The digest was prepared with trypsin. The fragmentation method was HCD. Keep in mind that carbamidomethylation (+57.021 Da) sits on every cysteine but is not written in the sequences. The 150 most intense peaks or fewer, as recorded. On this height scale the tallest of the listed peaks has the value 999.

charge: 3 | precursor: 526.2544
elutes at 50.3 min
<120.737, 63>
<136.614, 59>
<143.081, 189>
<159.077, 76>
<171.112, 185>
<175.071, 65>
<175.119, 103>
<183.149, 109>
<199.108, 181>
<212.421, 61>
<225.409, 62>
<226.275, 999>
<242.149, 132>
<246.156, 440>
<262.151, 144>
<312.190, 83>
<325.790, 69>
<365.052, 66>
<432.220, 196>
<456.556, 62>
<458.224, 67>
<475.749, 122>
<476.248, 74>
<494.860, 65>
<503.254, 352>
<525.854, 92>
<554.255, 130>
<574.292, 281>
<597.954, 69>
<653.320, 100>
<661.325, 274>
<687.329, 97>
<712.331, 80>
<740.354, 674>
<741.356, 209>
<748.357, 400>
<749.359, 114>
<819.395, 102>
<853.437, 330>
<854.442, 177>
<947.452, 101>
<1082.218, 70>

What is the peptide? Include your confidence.
AAVTDATGAASSAAADAR
Confidence in the match: confident

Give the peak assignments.
143.081 -> b2, 159.077 -> int. TG, 171.112 -> int. AV, 175.071 -> int. SS, 175.119 -> y1, 242.149 -> b3, 246.156 -> y2, 432.220 -> y4, 458.224 -> b5, 503.254 -> y5, 574.292 -> y6, 661.325 -> y7, 687.329 -> b8, 740.354 -> b9-H2O, 741.356 -> b9-H2O iso1, 748.357 -> y8, 749.359 -> y8 iso1, 819.395 -> y9, 947.452 -> y11

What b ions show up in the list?
b2, b3, b5 and b8.